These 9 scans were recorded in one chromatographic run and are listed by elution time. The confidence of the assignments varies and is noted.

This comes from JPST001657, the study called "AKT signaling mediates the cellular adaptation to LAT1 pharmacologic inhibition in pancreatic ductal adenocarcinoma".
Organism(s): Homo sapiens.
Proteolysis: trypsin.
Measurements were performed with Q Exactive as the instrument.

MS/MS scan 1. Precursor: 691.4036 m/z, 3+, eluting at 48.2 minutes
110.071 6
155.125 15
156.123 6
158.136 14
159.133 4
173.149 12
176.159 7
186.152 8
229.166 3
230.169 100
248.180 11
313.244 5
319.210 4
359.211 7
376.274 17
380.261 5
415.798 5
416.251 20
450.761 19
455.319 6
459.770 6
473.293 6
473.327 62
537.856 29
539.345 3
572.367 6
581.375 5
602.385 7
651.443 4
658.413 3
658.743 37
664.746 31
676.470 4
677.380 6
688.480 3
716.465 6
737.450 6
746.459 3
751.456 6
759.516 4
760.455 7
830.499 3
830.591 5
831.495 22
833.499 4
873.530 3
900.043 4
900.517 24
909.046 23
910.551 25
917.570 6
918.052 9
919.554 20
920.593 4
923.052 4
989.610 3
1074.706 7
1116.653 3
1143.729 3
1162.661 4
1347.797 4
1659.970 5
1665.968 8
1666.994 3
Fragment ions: 230.169 intact tag, 359.211 b1, 376.274 y1, 415.798 y3²⁺, 416.251 b3²⁺, 450.761 b4-H3PO4²⁺, 455.319 y2-H2O, 473.327 y2, 537.856 y5²⁺, 572.367 y6-H3PO4²⁺, 602.385 PFK(+229.16) internal, 658.743 parent-H3PO4³⁺, 688.480 a2, 716.465 b2, 751.456 b7-H3PO4²⁺, 830.591 y3, 831.495 b3, 900.517 b4-H3PO4, 1074.706 y5, 1143.729 y6-H3PO4
Hits:
#1 (+229.16)-EK(+229.16)DS(+79.97)PFK(+229.16)PK(+229.16) - 99%

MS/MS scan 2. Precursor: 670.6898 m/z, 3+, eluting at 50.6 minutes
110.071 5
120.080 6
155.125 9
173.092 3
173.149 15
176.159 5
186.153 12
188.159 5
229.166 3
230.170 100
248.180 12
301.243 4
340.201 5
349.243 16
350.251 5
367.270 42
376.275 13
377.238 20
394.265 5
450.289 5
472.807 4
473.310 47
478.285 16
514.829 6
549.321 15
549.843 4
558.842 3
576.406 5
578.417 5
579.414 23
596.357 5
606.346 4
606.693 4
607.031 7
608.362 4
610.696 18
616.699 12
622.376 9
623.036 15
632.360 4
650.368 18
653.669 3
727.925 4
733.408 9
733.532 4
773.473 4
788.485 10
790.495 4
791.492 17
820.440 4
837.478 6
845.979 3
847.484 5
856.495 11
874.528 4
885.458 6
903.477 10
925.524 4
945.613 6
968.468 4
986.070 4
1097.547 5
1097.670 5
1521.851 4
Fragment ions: 120.080 immonium F, 230.170 intact tag, 349.243 a1, 367.270 y2²⁺, 376.275 y1, 377.238 b1, 450.289 a2, 473.310 y4²⁺, 478.285 b2, 514.829 y5-H3PO4²⁺, 549.321 b3, 622.376 a4, 632.360 b4-H2O, 650.368 b4, 733.408 b5-CH4SO, 733.532 y2, 820.440 b6-CH4SO, 945.613 y4
Hits:
#1 (+229.16)-FTATM(+15.99)ST(+79.97)PDK(+229.16)K(+229.16) - 90%
#2 (+229.16)-FTATM(+15.99)S(+79.97)TPDK(+229.16)K(+229.16) - 5%

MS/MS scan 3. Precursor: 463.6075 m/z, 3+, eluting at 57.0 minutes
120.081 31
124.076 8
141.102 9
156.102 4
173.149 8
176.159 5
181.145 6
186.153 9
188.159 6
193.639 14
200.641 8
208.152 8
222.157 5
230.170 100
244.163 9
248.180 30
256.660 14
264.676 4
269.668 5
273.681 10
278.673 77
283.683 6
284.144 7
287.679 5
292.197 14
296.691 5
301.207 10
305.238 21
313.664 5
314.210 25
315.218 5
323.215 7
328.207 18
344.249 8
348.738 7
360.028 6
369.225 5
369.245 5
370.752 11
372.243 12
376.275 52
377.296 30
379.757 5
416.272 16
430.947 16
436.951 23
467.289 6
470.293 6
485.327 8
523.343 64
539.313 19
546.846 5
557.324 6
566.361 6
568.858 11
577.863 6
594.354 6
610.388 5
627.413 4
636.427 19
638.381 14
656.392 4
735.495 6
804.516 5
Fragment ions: 120.081 immonium F, 193.639 b1²⁺, 230.170 intact tag, 244.163 b2²⁺, 278.673 b3-H3PO4²⁺, 328.207 b4-H3PO4²⁺, 376.275 y1, 430.947 parent-H3PO4³⁺, 470.293 b2-NH3, 523.343 y2, 636.427 y3, 735.495 y4, 804.516 y5-H3PO4
Hits:
#1 (+229.16)-RTS(+79.97)VLFK(+229.16) - 98%

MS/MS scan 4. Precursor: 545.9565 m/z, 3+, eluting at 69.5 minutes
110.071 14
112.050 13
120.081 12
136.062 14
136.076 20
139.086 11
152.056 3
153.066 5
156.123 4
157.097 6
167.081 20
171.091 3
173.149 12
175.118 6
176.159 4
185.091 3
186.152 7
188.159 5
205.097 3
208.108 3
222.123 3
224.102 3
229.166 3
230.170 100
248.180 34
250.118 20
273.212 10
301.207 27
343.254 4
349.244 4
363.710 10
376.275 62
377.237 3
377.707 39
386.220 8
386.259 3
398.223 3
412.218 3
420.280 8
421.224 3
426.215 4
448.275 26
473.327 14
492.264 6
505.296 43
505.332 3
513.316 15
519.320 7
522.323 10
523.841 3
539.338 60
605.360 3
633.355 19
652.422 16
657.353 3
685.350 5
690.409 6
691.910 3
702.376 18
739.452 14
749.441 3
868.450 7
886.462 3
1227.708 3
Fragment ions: 120.081 immonium F, 136.076 immonium Y, 157.097 PS-CO internal, 167.081 PS-H2O internal, 185.091 PS internal, 205.097 FG internal, 230.170 intact tag, 273.212 a1, 301.207 b1, 376.275 y1, 420.280 a2, 448.275 b2, 505.296 b3, 539.338 y2, 605.360 a4, 633.355 b4, 652.422 y3, 702.376 b5-H3PO4, 739.452 y4, 886.462 b7-H3PO4
Hits:
#1 (+229.16)-AFGQS(+79.97)PSLYK(+229.16) - 99%

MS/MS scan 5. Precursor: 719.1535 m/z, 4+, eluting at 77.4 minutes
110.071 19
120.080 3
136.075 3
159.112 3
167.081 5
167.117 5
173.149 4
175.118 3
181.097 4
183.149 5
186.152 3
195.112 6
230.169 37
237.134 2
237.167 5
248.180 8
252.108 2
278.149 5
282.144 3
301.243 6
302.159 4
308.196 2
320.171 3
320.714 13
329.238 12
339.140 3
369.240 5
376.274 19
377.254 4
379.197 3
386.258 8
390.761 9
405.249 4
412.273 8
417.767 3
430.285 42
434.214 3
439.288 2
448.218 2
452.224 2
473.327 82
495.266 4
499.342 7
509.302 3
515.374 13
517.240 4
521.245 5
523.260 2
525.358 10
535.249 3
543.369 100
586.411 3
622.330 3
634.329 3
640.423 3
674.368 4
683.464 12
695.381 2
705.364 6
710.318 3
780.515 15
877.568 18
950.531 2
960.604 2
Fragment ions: 110.071 immonium H, 167.117 PP-CO internal, 195.112 PP internal, 230.169 intact tag, 237.134 HV internal, 237.167 y2²⁺, 252.108 NH internal, 282.144 PPS internal, 301.243 a1, 308.196 IPP internal, 329.238 b1, 339.140 SNH internal, 376.274 y1, 379.197 PPPS internal, 390.761 y5²⁺, 405.249 IPPP internal, 412.273 b2-H2O, 430.285 b2, 439.288 y6²⁺, 452.224 ISNH internal, 473.327 y2, 515.374 a3, 525.358 b3-H2O, 543.369 b3, 586.411 y3, 640.423 b4, 683.464 y4, 780.515 y5, 877.568 y6, 960.604 y7-H3PO4
Hits:
#1 (+229.16)-VTIPPPSSSVAISNHVT(+79.97)PPPIPK(+229.16) - 60%
#2 (+229.16)-VTIPPPSS(+79.97)SVAISNHVTPPPIPK(+229.16) - 10%
#3 (+229.16)-VTIPPPSSSVAIS(+79.97)NHVTPPPIPK(+229.16) - 10%
#4 (+229.16)-VTIPPPSSS(+79.97)VAISNHVTPPPIPK(+229.16) - 10%

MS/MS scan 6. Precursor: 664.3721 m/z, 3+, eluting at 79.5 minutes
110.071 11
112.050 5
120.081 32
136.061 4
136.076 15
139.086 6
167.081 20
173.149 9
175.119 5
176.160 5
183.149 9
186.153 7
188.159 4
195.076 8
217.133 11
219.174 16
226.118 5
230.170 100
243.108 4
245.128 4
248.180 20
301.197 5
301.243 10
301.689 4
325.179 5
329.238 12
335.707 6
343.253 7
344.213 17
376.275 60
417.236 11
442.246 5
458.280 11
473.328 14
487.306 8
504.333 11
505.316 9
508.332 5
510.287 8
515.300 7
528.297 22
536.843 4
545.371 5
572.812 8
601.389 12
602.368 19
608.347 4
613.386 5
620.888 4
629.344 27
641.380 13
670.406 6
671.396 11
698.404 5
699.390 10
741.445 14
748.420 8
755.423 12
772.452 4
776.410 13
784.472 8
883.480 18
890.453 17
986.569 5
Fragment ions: 230.170 intact tag, 301.689 y3²⁺, 344.213 b1, 376.275 y1, 487.306 y2-H2O, 505.316 y2, 510.287 b3-H2O, 528.297 b3, 602.368 y3, 613.386 a4, 641.380 b4, 671.396 y4-H3PO4, 755.423 b5, 784.472 y5-H3PO4, 883.480 b6
Hits:
#1 (+229.16)-NPSINQILLS(+79.97)PEK(+229.16) - 99%

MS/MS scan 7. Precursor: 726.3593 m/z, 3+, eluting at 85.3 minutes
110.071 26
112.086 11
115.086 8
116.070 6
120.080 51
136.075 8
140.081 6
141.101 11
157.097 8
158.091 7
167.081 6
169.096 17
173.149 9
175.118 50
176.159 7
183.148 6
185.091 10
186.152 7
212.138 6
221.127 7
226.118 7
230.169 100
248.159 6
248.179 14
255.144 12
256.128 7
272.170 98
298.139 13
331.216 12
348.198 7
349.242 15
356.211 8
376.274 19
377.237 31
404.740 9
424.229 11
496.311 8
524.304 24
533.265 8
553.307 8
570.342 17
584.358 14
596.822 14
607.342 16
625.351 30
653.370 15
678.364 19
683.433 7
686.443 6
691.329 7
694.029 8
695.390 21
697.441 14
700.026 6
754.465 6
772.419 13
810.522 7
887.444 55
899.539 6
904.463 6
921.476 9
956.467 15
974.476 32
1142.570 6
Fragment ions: 112.086 immonium R-NH3, 120.080 immonium F, 141.101 PA-CO internal, 157.097 SP-CO internal, 158.091 y1-NH3, 167.081 SP-H2O internal, 169.096 PA internal, 175.118 y1, 185.091 SP internal, 230.169 intact tag, 255.144 y2-NH3, 256.128 SPA internal, 272.170 y2, 298.139 PAE internal, 348.198 y6-H3PO4²⁺, 349.242 a1, 377.237 b1, 404.740 y7-H3PO4²⁺, 496.311 a2, 524.304 b2, 553.307 y10-H3PO4²⁺, 596.822 y11-H3PO4²⁺, 607.342 b3-H2O, 625.351 b3, 695.390 y6-H3PO4, 772.419 b4, 887.444 b5, 904.463 b14-H3PO4²⁺, 956.467 b6-H2O, 974.476 b6, 1142.570 b8
Hits:
#1 (+229.16)-FFTFDSPAELPSRT(+79.97)PR - 85%
#2 (+229.16)-FFTFDSPAELPS(+79.97)RTPR - 15%

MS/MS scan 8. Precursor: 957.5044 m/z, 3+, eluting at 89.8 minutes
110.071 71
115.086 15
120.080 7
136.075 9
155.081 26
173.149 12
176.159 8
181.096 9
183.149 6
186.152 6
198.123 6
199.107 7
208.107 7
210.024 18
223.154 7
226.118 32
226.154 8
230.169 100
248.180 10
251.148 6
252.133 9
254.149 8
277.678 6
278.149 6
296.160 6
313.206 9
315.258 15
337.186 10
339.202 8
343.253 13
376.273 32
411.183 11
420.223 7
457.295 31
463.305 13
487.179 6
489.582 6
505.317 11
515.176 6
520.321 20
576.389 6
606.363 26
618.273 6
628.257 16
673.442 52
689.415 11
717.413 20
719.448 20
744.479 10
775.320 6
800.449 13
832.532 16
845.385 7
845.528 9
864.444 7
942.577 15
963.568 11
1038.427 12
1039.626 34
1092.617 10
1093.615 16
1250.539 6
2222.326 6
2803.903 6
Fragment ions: 223.154 y2-H2O²⁺, 230.169 intact tag, 254.149 PGV internal, 278.149 TPP-H2O internal, 296.160 TPP internal, 339.202 LPQ internal, 376.273 y1, 411.183 b1, 463.305 y2, 520.321 y8²⁺, 576.389 y3, 628.257 PPC(+57.02)C(+57.02)L internal, 673.442 y4, 744.479 y5, 845.528 y6, 942.577 y7, 1038.427 b6, 1039.626 y8
Hits:
#1 (+229.16)-T(+79.97)PPC(+57.02)C(+57.02)LPQIPGVTTPPTAPLSK(+229.16) - 90%

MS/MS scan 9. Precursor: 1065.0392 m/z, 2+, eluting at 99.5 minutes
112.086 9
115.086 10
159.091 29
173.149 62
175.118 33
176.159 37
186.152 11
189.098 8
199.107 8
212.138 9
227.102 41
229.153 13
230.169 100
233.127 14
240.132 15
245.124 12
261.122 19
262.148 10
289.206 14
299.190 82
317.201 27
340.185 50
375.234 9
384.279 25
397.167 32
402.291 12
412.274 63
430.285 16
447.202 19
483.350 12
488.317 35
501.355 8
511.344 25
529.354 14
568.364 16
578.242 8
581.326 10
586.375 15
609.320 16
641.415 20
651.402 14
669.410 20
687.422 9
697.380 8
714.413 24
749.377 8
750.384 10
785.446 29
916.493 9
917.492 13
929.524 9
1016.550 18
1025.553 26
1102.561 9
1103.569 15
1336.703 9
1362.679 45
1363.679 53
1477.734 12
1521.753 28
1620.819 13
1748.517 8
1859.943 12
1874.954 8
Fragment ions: 112.086 immonium R-NH3, 159.091 immonium W, 175.118 y1, 230.169 intact tag, 245.124 y2-NH3, 262.148 y2, 340.185 PEL internal, 375.234 y3, 397.167 b1, 412.274 b2-H3PO4, 447.202 PYW internal, 488.317 y4, 511.344 b3-H3PO4, 568.364 b4-H3PO4, 578.242 PYWM internal, 581.326 a3, 609.320 b3, 669.410 b5-H3PO4, 697.380 y6-NH3, 714.413 y6, 749.377 b5-H2O, 785.446 y7, 916.493 y8, 929.524 b7-H3PO4, 1102.561 y9, 1362.679 y11, 1363.679 y11 iso1
Hits:
#1 (+229.16)-S(+79.97)LVGTPYWMAPELISR - 75%
#2 (+229.16)-SLVGT(+79.97)PYWMAPELISR - 25%